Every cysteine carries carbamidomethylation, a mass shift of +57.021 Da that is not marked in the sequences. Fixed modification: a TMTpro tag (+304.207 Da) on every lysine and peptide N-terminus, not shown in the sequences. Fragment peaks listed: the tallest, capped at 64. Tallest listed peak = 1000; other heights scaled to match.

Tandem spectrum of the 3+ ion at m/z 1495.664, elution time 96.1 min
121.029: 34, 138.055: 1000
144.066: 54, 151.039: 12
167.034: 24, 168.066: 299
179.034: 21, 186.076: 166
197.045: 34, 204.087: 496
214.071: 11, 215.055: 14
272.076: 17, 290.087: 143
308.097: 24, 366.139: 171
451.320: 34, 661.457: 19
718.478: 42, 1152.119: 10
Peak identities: no assignments
Best candidate: no confident match
Neutral mass: 4483.970 Da

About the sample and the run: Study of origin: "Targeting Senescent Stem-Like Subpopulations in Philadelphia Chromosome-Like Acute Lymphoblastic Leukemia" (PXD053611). Sample: Mus musculus. The sample: run type: fraction series; material: leukemia cells from xenograft; health: CRLF2-rearranged Ph-like B-cell acute lymphoblastic leukemia; treatment: ruxolitinib in vivo; extract: TiO2 phosphopeptide enrichment; mixed channels: ruxolitinib 0, 3, 7, 28, 56 days in two xenograft models; fraction: 14. The digesting enzyme was trypsin. Mass spectrometer: Q Exactive HF. Fragmentation method: HCD.